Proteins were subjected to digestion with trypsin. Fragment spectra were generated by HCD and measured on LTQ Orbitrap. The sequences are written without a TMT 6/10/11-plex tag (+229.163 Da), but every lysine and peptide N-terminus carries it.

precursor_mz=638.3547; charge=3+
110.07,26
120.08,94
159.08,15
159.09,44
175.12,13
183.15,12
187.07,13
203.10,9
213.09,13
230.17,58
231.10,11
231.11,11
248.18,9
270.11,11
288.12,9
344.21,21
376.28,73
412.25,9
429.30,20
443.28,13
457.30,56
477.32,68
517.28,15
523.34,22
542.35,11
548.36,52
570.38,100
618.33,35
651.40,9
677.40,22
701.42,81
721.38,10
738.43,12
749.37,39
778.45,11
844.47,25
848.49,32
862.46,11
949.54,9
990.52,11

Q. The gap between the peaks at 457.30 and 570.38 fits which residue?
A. The interval measures 113.08 and matches leucine or isoleucine (L/I), residue mass 113.08.

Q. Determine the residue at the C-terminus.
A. Residue: lysine (K).

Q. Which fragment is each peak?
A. 376.28 y1+ +K, 477.32 y2+ +T, 548.36 y3+ +A, 677.40 y4+ +E, 778.45 y5+ +T, 344.21 b1+ +N, 457.30 b2+ +I, 570.38 b3+ +L, 701.42 b4+ +M, 848.49 b5+ +F, 949.54 b6+ +T, 429.30 a2+, 159.08 internal TG, 187.07 internal GE, 203.10 internal ET-CO, 213.09 internal ET-H2O, 231.10 internal ET, 270.11 internal TGE-H2O, 288.12 internal TGE, 120.08 F immonium, 230.17 cleaved tag

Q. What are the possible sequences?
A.
  NILMFTGETEATK (very strong)